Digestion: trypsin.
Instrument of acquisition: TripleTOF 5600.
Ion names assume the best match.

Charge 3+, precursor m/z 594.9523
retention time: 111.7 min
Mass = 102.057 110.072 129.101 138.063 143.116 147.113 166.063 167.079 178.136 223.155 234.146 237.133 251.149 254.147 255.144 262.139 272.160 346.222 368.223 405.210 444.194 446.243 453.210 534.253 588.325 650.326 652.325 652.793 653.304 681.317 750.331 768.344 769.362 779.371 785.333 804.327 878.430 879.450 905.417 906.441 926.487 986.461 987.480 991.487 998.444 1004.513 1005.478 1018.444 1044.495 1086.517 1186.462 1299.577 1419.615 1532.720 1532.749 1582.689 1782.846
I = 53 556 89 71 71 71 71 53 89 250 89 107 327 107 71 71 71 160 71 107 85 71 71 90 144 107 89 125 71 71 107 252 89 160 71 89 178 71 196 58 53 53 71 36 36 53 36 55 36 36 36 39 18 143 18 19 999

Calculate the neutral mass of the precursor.
Subtract 1.00728 from the m/z and multiply the result by 3: 1781.835 Da.

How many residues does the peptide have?
Residue count: 16.

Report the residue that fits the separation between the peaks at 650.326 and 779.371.
The gap amounts to 129.045; the matching residue is glutamate (E) at residue mass 129.043.

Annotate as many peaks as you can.
y(1) (147.113); y(2) (234.146); y(4) (405.210); y(5) (534.253); y(6) (681.317); y(7) (768.344); y(8) (905.417); y(8)++ (453.210); y(12)++ (652.793); y(13) (1419.615); y(14) (1532.720); b(2) (251.149); b(6) (650.326); b(7) (779.371); b(8) (878.430); y(1)-H2O (129.101); y(7)-H2O (750.331); y(9)-H2O (986.461); b(3)-H2O (346.222); a(2) (223.155); parent (1782.846); VH internal (237.133); immonium E (102.057); immonium H (110.072)

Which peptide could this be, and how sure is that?
HLIDNGEVHSFENGSK
Match probability: 0.99

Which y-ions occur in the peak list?
y1, y2, y4, y5, y6, y7, y8, y12, y13 and y14.

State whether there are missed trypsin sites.
None were missed.

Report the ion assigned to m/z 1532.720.
Peak at m/z 1532.720, assigned y(14): the last 14 residues (IDNGEVHSFENGSK), charge 1+.